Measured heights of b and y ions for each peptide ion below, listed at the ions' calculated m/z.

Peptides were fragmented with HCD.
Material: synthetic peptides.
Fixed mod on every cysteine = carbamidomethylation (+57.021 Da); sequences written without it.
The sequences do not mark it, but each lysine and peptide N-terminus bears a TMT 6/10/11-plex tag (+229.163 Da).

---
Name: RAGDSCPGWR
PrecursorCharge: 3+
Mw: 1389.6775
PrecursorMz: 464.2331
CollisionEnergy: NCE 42
mz: [175.119,193.639,257.669,258.140,315.182,358.698,361.198,386.271,418.220,438.713,487.240,514.330,515.273,515.750,608.790,629.357,675.303,716.389,762.335,876.419,877.362,934.384,1005.421,1030.494]
intensity: [61,15,5,13,100,14,9,2,34,38,9,5,88,26,4,14,8,4,25,3,3,3,4,3]
label: ["y1+","b1++","b3++","y4++","b4++","b5++","y2+","b1+","y3+","b6++","b7++","b3+","y4+","b8++","b9++","b4+","y5+","b5+","y6+","b6+","y7+","y8+","y9+","b8+"]

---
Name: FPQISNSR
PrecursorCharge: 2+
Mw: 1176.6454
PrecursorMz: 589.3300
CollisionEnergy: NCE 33
mz: [175.119,262.151,376.194,377.239,401.214,463.226,474.291,576.310,602.350,704.369,715.434,801.421,916.509,1003.541]
intensity: [23,4,2,100,8,6,2,6,22,4,15,90,5,5]
label: ["y1+","y2+","y3+","b1+","y7++","y4+","b2+","y5+","b3+","y6+","b4+","y7+","b6+","b7+"]

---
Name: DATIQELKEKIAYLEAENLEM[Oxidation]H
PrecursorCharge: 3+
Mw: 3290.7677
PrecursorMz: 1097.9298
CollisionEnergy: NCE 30
mz: [156.077,303.112,345.197,416.234,432.155,517.282,545.239,630.366,659.282,679.408,743.930,758.425,788.324,859.361,887.467,903.469,922.558,979.100,988.404,1000.551,1014.619,1096.151,1101.488,1152.693,1217.214,1252.733,1264.551,1317.254,1331.712,1335.589,1357.809,1374.275,1430.817,1474.296,1486.852,1495.339,1568.856]
intensity: [100,51,21,8,18,13,9,10,13,9,8,7,3,5,7,1,21,25,2,4,26,20,3,13,20,10,2,14,1,2,2,17,11,1,5,21,7]
label: ["y1+","y2+","b1+","b2+","y3+","b3+","y4+","b4+","y5+","b8++","b9++","b5+","y6+","y7+","b6+","y13++","b10++","b11++","y8+","b7+","b12++","b13++","y9+","b14++","b15++","b16++","y10+","b17++","y18++","y11+","b8+","b18++","b19++","y21++","b9+","b20++","b21++"]

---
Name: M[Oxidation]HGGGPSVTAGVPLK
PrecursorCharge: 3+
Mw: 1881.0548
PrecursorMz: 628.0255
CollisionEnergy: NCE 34
mz: [293.710,343.168,376.276,391.694,435.210,484.745,489.360,514.265,535.269,570.787,571.286,586.413,599.298,685.329,685.481,742.502,813.540,869.414,914.587,1197.588]
intensity: [15,7,38,3,16,12,13,3,10,8,8,100,38,7,3,12,3,1,5,1]
label: ["y3++","b5++","y1+","b6++","b7++","b8++","y2+","b2+","b9++","b10++","b3+","y3+","b11++","b5+","y4+","y5+","y6+","b7+","y7+","b11+"]

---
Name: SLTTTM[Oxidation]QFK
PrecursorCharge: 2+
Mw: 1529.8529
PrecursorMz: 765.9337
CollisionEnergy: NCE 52
mz: [317.202,376.276,430.286,523.344,531.334,632.382,651.403,733.429]
intensity: [100,25,34,14,21,9,3,4]
label: ["b1+","y1+","b2+","y2+","b3+","b4+","y3+","b5+"]

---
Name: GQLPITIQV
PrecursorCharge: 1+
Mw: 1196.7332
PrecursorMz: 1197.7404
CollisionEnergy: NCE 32
mz: [246.145,287.192,415.250,528.334,625.387,670.413,738.471,839.519,952.603,1080.661]
intensity: [3,4,66,100,15,12,41,55,25,18]
label: ["y2+","b1+","b2+","b3+","b4+","y6+","b5+","b6+","b7+","b8+"]

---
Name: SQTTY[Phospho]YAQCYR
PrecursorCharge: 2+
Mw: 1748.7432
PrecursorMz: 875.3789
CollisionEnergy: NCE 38
mz: [175.119,317.202,338.182,445.261,498.213,546.308,626.271,647.356,697.309,860.372,890.386,1053.449,1103.402,1124.486,1204.449,1252.545,1305.497,1412.575]
intensity: [100,92,37,66,45,33,28,41,30,30,47,41,14,47,26,26,24,7]
label: ["y1+","b1+","y2+","b2+","y3+","b3+","y4+","b4+","y5+","y6+","b5+","b6+","y7+","b7+","y8+","b8+","y9+","b9+"]

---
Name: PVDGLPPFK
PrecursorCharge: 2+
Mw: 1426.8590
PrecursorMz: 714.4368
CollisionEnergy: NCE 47
mz: [327.223,376.276,426.291,523.344,541.318,598.340,620.397,711.424,717.450,808.477,830.534,887.555]
intensity: [7,76,25,20,100,83,71,19,91,2,1,2]
label: ["b1+","y1+","b2+","y2+","b3+","b4+","y3+","b5+","y4+","b6+","y5+","y6+"]

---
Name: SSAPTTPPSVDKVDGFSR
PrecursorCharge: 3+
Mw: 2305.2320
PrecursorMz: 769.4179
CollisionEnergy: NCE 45
mz: [175.119,262.151,317.202,404.234,409.219,466.241,475.271,519.301,581.268,673.372,680.336,718.391,766.917,774.419,1037.594,1152.621,1251.689,1338.721,1435.774,1532.827]
intensity: [30,5,29,61,2,100,86,8,6,21,4,6,4,9,7,2,1,2,3,2]
label: ["y1+","y2+","b1+","b2+","y3+","y4+","b3+","y7++","y5+","b5+","y6+","y11++","y12++","b6+","y7+","y8+","y9+","y10+","y11+","y12+"]

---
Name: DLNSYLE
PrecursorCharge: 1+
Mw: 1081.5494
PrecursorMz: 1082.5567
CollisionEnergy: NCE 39
mz: [261.145,345.197,458.281,572.324,659.356,822.419]
intensity: [2,100,19,27,15,3]
label: ["y2+","b1+","b2+","b3+","b4+","b5+"]

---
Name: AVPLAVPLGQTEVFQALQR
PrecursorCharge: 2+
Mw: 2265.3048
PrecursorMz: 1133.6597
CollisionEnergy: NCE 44
mz: [175.119,301.207,303.178,400.276,416.262,487.299,610.413,615.357,681.450,762.426,780.518,861.494,990.537,1091.584,1219.643,1276.664,1389.749,1486.801,1585.870,1656.907,1867.044]
intensity: [9,100,2,55,2,4,18,2,17,4,7,6,2,2,1,4,2,14,2,1,4]
label: ["y1+","b1+","y2+","b2+","y3+","y4+","b4+","y5+","b5+","y6+","b6+","y7+","y8+","y9+","y10+","y11+","y12+","y13+","y14+","y15+","y17+"]

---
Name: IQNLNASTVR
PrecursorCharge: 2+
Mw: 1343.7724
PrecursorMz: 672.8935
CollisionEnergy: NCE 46
mz: [175.119,274.187,343.254,375.235,462.267,471.313,533.304,585.356,647.347,698.440,760.431,812.483,874.474,883.520,970.552,1002.533]
intensity: [100,15,49,9,9,47,13,86,6,26,9,32,8,10,5,10]
label: ["y1+","y2+","b1+","y3+","y4+","b2+","y5+","b3+","y6+","b4+","y7+","b5+","y8+","b6+","b7+","y9+"]

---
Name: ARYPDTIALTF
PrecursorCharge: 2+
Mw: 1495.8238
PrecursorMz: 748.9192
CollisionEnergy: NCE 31
mz: [166.086,267.134,301.207,380.218,416.729,457.308,467.253,523.795,559.314,615.856,620.372,666.380,832.451,933.499,1046.583,1117.620,1196.631,1230.704,1331.752]
intensity: [10,25,2,2,25,2,9,26,100,77,2,47,11,6,10,30,1,17,2]
label: ["y1+","y2+","b1+","y3+","b5++","b2+","b6++","b7++","b8++","b9++","b3+","b10++","b5+","b6+","b7+","b8+","y10+","b9+","b10+"]